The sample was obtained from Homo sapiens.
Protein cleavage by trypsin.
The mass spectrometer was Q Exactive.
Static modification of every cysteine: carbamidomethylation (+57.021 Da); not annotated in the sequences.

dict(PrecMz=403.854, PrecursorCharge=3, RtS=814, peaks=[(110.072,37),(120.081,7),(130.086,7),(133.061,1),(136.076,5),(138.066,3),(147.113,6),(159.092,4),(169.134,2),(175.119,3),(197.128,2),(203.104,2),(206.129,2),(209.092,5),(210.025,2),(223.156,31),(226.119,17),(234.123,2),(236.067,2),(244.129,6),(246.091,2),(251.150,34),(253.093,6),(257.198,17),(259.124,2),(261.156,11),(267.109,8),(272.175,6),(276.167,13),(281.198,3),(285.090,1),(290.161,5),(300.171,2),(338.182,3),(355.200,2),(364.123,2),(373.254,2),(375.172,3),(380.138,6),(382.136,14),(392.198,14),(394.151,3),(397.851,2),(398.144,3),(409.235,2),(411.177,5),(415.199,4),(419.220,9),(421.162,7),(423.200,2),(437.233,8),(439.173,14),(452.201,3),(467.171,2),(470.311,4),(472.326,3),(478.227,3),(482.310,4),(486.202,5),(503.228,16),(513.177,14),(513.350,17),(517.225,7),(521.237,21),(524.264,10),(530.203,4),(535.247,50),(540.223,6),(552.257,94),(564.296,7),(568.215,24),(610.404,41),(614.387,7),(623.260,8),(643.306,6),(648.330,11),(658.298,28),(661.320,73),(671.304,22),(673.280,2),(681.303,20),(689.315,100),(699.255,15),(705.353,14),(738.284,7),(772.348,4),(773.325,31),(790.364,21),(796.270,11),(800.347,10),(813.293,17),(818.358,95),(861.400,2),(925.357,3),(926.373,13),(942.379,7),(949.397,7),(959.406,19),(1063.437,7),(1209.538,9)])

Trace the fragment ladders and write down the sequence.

The precursor appears at m/z 403.854 with charge 3+; its neutral mass is 1208.540 Da.

Start at 19.018 (water plus a proton) and follow the y series from the C-terminus:
y1 147.113: +128.095 = K
y2 261.156: +114.043 = N
y3 392.198: +131.042 = M
y4 521.237: +129.039 = E
y5 658.298: +137.061 = H
y6 773.325: +115.027 = D
y7 959.406: +186.081 = W
Delta mass, final y ion to intact peptide (MH+): 250.14 = possibly H + L/I

b series, N-terminal end first, starting from the mass of a proton (1.007):
b2 251.150: +250.143 = possibly H + L/I
b3 437.233: +186.083 = W
b4 552.257: +115.024 = D
b5 689.315: +137.058 = H
b6 818.358: +129.043 = E
b7 949.397: +131.039 = M
b8 1063.437: +114.040 = N
From the final b ion to the whole peptide (MH+ minus water): 128.10 = K

These singly charged ions give only part of the sequence: (250.143 Da)WDHEMNK.

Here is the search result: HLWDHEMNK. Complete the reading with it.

250.143 = HL (calculated 250.143)
Total: 1208.540 Da calculated, 1208.540 Da from the precursor.

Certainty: 99%
Fragment assignments: 147.113 (y1); 261.156 (y2); 392.198 (y3); 521.237 (y4); 658.298 (y5); 773.325 (y6); 959.406 (y7); 251.150 (b2); 437.233 (b3); 552.257 (b4); 689.315 (b5); 818.358 (b6); 949.397 (b7); 1063.437 (b8); 130.086 (y1-NH3); 244.129 (y2-NH3); 375.172 (y3-NH3); 503.228 (y4-H2O); 942.379 (y7-NH3); 419.220 (b3-H2O); 671.304 (b5-H2O); 800.347 (b6-H2O); 223.156 (a2); 409.235 (a3); 524.264 (a4); 661.320 (a5); 790.364 (a6); 397.851 (precursor-H2O+++); 246.091 (MN internal); 253.093 (DH internal); 267.109 (HE internal); 272.175 (LW-CO internal); 300.171 (LW internal); 364.123 (DHE-H2O internal); 382.136 (DHE internal); 415.199 (LWD internal); 439.173 (WDH internal); 513.177 (DHEM internal); 568.215 (WDHE internal); 110.072 (imm. H); 159.092 (imm. W)